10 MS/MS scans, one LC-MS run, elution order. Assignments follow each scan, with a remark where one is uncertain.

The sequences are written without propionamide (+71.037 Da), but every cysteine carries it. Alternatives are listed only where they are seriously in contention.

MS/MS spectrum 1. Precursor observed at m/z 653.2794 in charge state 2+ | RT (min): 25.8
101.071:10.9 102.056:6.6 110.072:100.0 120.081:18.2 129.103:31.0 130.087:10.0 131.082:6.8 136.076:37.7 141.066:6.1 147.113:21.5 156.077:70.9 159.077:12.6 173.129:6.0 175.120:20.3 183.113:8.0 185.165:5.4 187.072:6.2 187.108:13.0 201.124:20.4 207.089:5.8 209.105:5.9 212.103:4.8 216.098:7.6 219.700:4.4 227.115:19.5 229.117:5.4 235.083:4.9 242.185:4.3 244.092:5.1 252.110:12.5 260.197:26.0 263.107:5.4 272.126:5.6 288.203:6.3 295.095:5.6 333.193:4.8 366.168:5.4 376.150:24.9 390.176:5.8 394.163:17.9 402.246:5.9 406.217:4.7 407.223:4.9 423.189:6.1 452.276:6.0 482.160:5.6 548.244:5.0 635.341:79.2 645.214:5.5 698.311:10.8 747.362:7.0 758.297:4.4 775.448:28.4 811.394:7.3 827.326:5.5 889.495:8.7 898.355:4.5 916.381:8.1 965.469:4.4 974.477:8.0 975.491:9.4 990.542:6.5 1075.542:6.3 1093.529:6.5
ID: HNDDYLSAYAH
Assignment confidence: secure
Could also be: -
Mods: none; Precursor mass error: +1.6 ppm; Cleavages seen: 7 of 10
Ion assignments: 110.07 [immonium H], 136.08 [immonium Y], 156.08 [y1], 209.11 [y2-H2O], 227.12 [y2], 235.08 [b2-NH3], 252.11 [b2], 390.18 [y3], 482.16 [b4], 548.24 [y5], 645.21 [b5], 758.30 [b6], 827.33 [b7-H2O], 898.36 [b8-H2O], 916.38 [b8]

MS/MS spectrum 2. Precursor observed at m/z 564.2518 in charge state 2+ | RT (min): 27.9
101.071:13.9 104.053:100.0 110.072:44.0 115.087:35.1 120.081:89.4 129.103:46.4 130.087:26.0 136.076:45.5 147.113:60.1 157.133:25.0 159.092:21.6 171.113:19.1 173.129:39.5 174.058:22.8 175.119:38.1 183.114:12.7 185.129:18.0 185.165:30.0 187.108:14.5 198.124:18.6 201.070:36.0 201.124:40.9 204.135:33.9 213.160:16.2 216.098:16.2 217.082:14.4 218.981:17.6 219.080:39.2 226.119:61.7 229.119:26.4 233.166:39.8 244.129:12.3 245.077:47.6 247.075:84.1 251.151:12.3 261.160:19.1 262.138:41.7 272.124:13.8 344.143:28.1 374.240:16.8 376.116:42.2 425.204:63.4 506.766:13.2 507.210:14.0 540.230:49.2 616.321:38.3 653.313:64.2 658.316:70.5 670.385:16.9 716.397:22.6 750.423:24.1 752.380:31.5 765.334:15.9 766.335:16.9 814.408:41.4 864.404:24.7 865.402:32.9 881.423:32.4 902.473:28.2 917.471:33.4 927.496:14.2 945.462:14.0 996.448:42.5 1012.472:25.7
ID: MDEVLDYDK
Assignment confidence: secure
Could also be: -
Mods: none; Precursor mass error: +3.4 ppm; Cleavages seen: 8 of 8
Ion assignments: 104.05 [immonium M], 129.10 [y1-H2O], 130.09 [y1-NH3], 136.08 [immonium Y], 147.11 [y1], 219.08 [a2], 244.13 [y2-H2O], 247.08 [b2], 262.14 [y2], 344.14 [internal-DEV], 376.12 [b3], 425.20 [y3], 507.21 [internal-LDYD], 540.23 [y4], 653.31 [y5], 752.38 [y6], 864.40 [y7-NH3], 881.42 [y7], 996.45 [y8]

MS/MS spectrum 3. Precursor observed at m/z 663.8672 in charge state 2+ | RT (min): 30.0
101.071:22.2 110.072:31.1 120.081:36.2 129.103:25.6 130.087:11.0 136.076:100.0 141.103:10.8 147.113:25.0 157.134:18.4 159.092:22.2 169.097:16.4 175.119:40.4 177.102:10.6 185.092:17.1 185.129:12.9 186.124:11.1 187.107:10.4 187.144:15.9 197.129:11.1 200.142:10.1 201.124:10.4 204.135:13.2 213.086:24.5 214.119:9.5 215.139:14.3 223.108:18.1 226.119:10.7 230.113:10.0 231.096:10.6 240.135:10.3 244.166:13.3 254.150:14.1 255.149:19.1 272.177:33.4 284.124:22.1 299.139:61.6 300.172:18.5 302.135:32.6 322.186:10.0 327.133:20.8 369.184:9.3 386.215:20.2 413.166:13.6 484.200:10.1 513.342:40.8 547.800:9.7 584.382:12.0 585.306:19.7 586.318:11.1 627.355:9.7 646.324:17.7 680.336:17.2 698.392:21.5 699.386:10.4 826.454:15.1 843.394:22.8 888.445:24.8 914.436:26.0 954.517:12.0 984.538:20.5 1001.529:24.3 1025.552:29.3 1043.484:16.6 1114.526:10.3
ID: WLAQQIAQPNR at M+2
Assignment confidence: probable
Could also be: -
Mods: none; Cleavages seen: 7 of 10
Ion assignments: 101.07 [immonium Q], 159.09 [immonium W], 175.12 [y1], 272.18 [a2], 300.17 [b2], 369.18 [y3-NH3], 386.22 [y3], 585.31 [y5], 698.39 [y6], 826.45 [y7], 954.52 [y8], 1025.55 [y9]

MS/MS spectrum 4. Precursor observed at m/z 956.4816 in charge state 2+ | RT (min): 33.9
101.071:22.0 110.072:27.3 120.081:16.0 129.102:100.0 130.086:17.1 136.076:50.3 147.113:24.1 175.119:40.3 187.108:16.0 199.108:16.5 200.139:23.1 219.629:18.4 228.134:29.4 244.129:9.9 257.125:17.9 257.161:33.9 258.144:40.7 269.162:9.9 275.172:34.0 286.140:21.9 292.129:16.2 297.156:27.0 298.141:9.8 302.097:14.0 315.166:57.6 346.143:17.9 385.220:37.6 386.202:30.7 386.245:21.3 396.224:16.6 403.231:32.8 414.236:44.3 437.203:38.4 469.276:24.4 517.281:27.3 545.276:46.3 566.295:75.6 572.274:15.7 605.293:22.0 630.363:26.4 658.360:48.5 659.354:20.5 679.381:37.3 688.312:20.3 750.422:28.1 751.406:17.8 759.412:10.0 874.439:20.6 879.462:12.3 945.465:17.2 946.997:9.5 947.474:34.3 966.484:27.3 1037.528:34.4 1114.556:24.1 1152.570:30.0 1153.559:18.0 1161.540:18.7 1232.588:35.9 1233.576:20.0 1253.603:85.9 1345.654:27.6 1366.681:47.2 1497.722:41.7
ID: KADVMITDASEALYQQK at M+1
Assignment confidence: secure
Could also be: -
Mods: none; Cleavages seen: 15 of 16
Ion assignments: 101.07 [immonium Q], 129.10 [y1-H2O], 130.09 [y1-NH3], 136.08 [immonium Y], 147.11 [y1], 200.14 [b2], 257.13 [internal-QQ], 257.16 [y2-H2O], 258.14 [y2-NH3], 275.17 [y2], 286.14 [internal-ADV], 292.13 [internal-YQ], 297.16 [b3-H2O], 298.14 [b3-NH3], 315.17 [b3], 346.14 [internal-DVM], 385.22 [y3-H2O], 386.20 [y3-NH3], 396.22 [b4-H2O], 403.23 [y3], 414.24 [b4], 517.28 [a5], 545.28 [b5], 566.30 [y4], 572.27 [b11-H2O++], 630.36 [a6], 658.36 [b6], 679.38 [y5], 750.42 [y6], 759.41 [b7], 874.44 [b8], 879.46 [y7], 945.47 [b9], 947.47 [precursor-NH3++], 966.48 [y8], 1037.53 [y9], 1152.57 [y10], 1161.54 [b11], 1232.59 [b12], 1253.60 [y11], 1345.65 [b13], 1366.68 [y12], 1497.72 [y13]

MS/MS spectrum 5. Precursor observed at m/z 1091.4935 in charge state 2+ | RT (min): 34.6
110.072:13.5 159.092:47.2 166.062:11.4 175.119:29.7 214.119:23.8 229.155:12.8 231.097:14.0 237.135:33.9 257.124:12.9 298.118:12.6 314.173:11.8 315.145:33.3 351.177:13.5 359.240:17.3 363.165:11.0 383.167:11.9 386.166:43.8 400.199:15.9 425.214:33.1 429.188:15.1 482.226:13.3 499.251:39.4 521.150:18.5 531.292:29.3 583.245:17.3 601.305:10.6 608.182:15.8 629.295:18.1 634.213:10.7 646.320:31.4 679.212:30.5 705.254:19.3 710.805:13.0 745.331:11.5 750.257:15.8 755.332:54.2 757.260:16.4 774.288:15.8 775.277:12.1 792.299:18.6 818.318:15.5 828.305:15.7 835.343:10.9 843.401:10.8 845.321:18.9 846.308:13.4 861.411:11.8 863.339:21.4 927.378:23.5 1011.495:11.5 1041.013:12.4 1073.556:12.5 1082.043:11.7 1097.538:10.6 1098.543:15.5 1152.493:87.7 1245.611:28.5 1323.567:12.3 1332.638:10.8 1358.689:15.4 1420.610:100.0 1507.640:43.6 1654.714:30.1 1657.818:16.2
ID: VNWQFSPGNPQGN[+0.9840]GGTDYSR
Assignment confidence: probable
Could also be: -
Mods: deamidation on N13; Precursor mass error: +9.8 ppm; Cleavages seen: 11 of 19
Ion assignments: 159.09 [immonium W], 175.12 [y1], 214.12 [b2], 363.17 [internal-QFS], 383.17 [b3-NH3], 400.20 [b3], 425.21 [y3], 429.19 [internal-NWQ], 710.81 [y14++], 745.33 [b6-NH3], 755.33 [y7], 927.38 [y9], 1152.49 [y11], 1323.57 [y13], 1420.61 [y14], 1507.64 [y15], 1654.71 [y16]

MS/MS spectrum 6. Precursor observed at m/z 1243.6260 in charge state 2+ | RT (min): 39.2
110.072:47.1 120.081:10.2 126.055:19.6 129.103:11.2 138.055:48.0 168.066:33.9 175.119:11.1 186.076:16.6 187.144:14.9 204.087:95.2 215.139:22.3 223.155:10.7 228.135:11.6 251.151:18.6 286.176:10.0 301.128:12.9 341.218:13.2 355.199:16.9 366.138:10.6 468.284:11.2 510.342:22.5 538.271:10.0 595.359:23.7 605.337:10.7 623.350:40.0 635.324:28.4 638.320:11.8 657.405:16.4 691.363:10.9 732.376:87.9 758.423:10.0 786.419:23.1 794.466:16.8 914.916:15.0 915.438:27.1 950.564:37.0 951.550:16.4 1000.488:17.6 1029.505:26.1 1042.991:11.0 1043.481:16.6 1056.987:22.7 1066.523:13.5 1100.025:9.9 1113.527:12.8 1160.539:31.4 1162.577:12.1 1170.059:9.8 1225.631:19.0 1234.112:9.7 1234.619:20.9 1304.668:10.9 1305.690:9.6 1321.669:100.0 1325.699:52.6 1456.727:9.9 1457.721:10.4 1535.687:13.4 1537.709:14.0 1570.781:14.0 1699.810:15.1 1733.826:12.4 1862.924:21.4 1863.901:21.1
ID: TLASLHYENMPYDGVHFHILK at M+1
Assignment confidence: secure
Could also be: -
Mods: none; Cleavages seen: 15 of 20
Ion assignments: 110.07 [immonium H], 120.08 [immonium F], 129.10 [y1-H2O], 187.14 [a2], 215.14 [b2], 223.16 [internal-LH-CO], 251.15 [internal-LH], 286.18 [b3], 301.13 [internal-HY], 355.20 [b4-H2O], 468.28 [b5-H2O], 510.34 [y4], 595.36 [a6], 605.34 [b6-H2O], 623.35 [b6], 657.41 [y5], 758.42 [a7], 786.42 [b7], 794.47 [y6], 914.92 [b16++], 950.56 [y8], 1000.49 [y16++], 1029.51 [b9], 1056.99 [b18++], 1113.53 [b19++], 1160.54 [b10], 1170.06 [b20++], 1234.11 [precursor-H2O++], 1234.62 [precursor-NH3++], 1325.70 [y11], 1456.73 [y12], 1457.72 [y12 13C], 1535.69 [b13], 1570.78 [y13], 1699.81 [y14], 1862.92 [y15]

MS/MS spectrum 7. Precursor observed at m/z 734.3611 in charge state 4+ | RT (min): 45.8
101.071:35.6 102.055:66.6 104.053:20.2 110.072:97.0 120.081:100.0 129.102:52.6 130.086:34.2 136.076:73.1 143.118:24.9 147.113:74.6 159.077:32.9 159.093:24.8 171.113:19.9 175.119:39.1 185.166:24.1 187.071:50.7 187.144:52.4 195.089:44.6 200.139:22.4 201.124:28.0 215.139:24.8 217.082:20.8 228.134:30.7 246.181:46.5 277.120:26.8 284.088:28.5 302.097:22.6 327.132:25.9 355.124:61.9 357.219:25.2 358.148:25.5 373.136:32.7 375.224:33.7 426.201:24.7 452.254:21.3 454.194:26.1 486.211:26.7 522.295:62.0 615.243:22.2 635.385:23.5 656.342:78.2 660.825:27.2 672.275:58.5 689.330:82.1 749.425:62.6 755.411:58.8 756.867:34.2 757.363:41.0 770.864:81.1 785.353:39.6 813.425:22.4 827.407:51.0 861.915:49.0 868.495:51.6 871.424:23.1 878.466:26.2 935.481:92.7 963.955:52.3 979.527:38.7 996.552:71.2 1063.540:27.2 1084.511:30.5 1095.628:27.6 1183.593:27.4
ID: HGYQEGIALDVHGYISEGAGENLFEVK at M+2
Assignment confidence: secure
Could also be: -
Mods: none; Cleavages seen: 22 of 26
Ion assignments: 101.07 [immonium Q], 102.06 [immonium E], 110.07 [immonium H], 120.08 [immonium F], 129.10 [y1-H2O], 130.09 [y1-NH3], 136.08 [immonium Y], 143.12 [internal-GI-CO], 147.11 [y1], 159.08 [internal-EG-CO], 171.11 [internal-GI], 187.07 [internal-EG], 195.09 [b2], 200.14 [internal-NL-CO], 201.12 [internal-IS], 217.08 [internal-SE], 228.13 [internal-NL], 246.18 [y2], 277.12 [internal-FE], 357.22 [y3-H2O], 358.15 [b3], 375.22 [y3], 486.21 [b4], 522.30 [y4], 615.24 [b5], 635.39 [y5], 660.83 [b12++], 672.28 [b6], 689.33 [b13++], 749.43 [y6], 757.36 [a7], 770.86 [b14++], 785.35 [b7], 827.41 [b15++], 861.92 [b16-H2O++], 878.47 [y7], 935.48 [y8], 963.96 [b18++], 1063.54 [y10], 1084.51 [b10], 1183.59 [b11]

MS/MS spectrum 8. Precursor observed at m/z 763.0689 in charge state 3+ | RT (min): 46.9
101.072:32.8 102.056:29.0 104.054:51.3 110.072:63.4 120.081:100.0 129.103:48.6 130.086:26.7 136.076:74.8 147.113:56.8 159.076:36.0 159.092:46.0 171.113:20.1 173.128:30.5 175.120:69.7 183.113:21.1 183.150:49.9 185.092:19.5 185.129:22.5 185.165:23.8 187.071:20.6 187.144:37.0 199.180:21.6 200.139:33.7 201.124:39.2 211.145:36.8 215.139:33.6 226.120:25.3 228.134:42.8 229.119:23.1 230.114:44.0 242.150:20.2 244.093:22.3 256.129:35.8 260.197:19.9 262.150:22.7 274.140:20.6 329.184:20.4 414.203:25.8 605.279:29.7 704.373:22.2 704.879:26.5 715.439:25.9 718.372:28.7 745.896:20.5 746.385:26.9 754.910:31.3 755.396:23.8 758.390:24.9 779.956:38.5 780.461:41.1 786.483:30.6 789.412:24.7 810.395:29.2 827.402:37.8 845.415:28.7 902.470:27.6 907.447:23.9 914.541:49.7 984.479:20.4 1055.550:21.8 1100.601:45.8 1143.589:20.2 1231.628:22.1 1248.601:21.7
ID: QVTPQGFSPIMGEGAANLEVIK at M+1
Assignment confidence: uncertain
Could also be: QVTPQGFSPLMGEGAANLEVIK at M+1 - uncertain
Ion assignments for the leading candidate: 101.07 [a1], 102.06 [immonium E], 104.05 [immonium M], 120.08 [immonium F], 129.10 [y1-H2O], 130.09 [y1-NH3], 147.11 [y1], 200.14 [a2], 228.13 [b2], 244.09 [internal-GEG], 260.20 [y2], 329.18 [b3], 715.44 [y6], 758.39 [b7], 786.48 [y7], 827.40 [b8-H2O], 845.42 [b8], 914.54 [y9], 1055.55 [b10], 1100.60 [y11], 1231.63 [y12]

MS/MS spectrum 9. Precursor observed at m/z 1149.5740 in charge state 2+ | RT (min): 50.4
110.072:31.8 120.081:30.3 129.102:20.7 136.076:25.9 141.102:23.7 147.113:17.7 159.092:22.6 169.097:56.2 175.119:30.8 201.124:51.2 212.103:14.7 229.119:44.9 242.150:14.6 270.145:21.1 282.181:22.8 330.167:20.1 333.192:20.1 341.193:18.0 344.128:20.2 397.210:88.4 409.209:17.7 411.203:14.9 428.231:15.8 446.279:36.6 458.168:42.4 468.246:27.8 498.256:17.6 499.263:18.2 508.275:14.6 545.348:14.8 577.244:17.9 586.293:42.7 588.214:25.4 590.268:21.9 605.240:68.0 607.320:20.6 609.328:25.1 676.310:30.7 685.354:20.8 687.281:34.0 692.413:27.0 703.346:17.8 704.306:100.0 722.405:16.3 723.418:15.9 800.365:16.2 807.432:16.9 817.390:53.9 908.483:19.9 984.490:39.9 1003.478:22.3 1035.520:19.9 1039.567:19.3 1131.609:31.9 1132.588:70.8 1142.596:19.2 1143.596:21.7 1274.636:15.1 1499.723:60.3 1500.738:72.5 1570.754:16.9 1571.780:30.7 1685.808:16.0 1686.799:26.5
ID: DITPALDAPEMGWTLVSSAHGK at M+2
Assignment confidence: secure
Could also be: -
Mods: none; Cleavages seen: 12 of 21
Ion assignments: 110.07 [immonium H], 129.10 [y1-H2O], 147.11 [y1], 159.09 [immonium W], 201.12 [a2], 229.12 [b2], 270.15 [internal-TPA], 282.18 [internal-PAL], 330.17 [b3], 341.19 [y3], 397.21 [internal-PALD], 409.21 [b4-H2O], 468.25 [internal-PALDA], 498.26 [b5], 499.26 [y5], 586.29 [y6], 685.35 [y7], 1142.60 [y11], 1143.60 [y11 13C], 1499.72 [y14], 1500.74 [y14 13C], 1570.75 [y15], 1685.81 [y16], 1686.80 [y16 13C]

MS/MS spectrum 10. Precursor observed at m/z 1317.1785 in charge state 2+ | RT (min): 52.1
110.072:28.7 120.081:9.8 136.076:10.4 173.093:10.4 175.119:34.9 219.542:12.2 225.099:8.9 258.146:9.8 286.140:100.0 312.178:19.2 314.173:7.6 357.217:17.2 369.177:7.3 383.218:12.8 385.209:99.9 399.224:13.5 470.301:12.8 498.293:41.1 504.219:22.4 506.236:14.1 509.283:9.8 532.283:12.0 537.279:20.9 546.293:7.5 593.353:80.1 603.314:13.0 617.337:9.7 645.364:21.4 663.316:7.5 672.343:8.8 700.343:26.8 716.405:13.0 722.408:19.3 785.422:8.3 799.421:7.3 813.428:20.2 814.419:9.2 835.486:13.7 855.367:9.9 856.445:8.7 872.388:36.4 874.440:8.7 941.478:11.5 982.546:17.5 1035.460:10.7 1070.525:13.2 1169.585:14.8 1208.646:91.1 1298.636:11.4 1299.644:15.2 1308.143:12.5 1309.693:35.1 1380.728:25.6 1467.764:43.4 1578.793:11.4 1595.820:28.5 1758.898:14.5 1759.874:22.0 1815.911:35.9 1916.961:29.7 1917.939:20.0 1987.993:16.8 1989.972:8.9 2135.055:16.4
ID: ADVVIFATGYQSATPEFLEPLAHR at M+1
Assignment confidence: secure
Could also be: -
Mods: none; Cleavages seen: 18 of 23
Ion assignments: 110.07 [immonium H], 120.08 [immonium F], 136.08 [immonium Y], 173.09 [internal-AT], 175.12 [y1], 258.15 [a3], 286.14 [b3], 312.18 [y2], 314.17 [internal-DVV], 357.22 [a4], 383.22 [y3], 385.21 [b4], 470.30 [a5], 498.29 [b5], 593.35 [y5], 645.36 [b6], 716.41 [b7], 835.49 [y7], 982.55 [y8], 1208.65 [y10], 1309.69 [y11], 1380.73 [y12], 1467.76 [y13], 1578.79 [y14-NH3], 1595.82 [y14], 1758.90 [y15], 1815.91 [y16], 1916.96 [y17], 1987.99 [y18], 2135.06 [y19]

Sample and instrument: Proteolysis: trypsin. Spectra were acquired on Q Exactive.